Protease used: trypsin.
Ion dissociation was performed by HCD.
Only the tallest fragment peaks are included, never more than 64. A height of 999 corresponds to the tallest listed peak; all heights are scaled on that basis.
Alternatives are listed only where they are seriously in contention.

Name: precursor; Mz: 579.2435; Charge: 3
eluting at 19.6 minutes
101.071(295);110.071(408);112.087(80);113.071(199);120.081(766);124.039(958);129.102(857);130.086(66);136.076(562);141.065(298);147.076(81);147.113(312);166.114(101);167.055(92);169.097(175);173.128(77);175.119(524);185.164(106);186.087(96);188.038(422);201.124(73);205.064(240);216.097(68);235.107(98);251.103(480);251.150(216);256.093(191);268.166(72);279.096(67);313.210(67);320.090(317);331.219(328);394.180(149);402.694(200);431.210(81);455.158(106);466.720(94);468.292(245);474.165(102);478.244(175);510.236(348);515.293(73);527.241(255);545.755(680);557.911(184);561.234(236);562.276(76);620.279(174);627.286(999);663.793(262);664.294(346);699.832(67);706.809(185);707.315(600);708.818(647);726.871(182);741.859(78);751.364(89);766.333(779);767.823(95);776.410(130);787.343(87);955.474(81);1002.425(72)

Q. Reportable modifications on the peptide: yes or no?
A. Yes. Modification(s): oxidation on M2 and carbamidomethylation on C11.

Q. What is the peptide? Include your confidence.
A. GM[+15.9949]DYYASGAPC[+57.0215]TDRR 99%

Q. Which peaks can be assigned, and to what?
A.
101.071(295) ?;110.071(408) ?;112.087(80) imm R-NH3;113.071(199) ?;120.081(766) ?;124.039(958) ?;129.102(857) ?;130.086(66) ?;136.076(562) imm Y;141.065(298) b2-CH4SO;147.076(81) ?;147.113(312) ?;166.114(101) y2 2+;167.055(92) ?;169.097(175) internal-AP;173.128(77) ?;175.119(524) y1;185.164(106) ?;186.087(96) ?;188.038(422) ?;201.124(73) ?;205.064(240) b2;216.097(68) internal-ASG;235.107(98) internal-YA;251.103(480) internal-DY-CO;251.150(216) ?;256.093(191) b3-CH4SO;268.166(72) ?;279.096(67) internal-DY;313.210(67) y2-H2O;320.090(317) b3;331.219(328) y2;394.180(149) y6-NH3 2+;402.694(200) y6 2+;431.210(81) ?;455.158(106) ?;466.720(94) y8 2+;468.292(245) ?;474.165(102) internal-PC[+57.0215]TD;478.244(175) ?;510.236(348) y9 2+;515.293(73) ?;527.241(255) ?;545.755(680) y10 2+;557.911(184) p-CH4SO 3+;561.234(236) ?;562.276(76) ?;620.279(174) ?;627.286(999) y11 2+;663.793(262) ?;664.294(346) ?;699.832(67) ?;706.809(185) ?;707.315(600) ?;708.818(647) y12 2+;726.871(182) ?;741.859(78) ?;751.364(89) ?;766.333(779) y13 2+;767.823(95) ?;776.410(130) ?;787.343(87) y6-NH3;955.474(81) ?;1002.425(72) ?

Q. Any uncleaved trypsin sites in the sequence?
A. Count: 1. Location: after R14.

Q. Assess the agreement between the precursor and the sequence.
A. Error in ppm: -0.2 (calculated m/z 579.2436).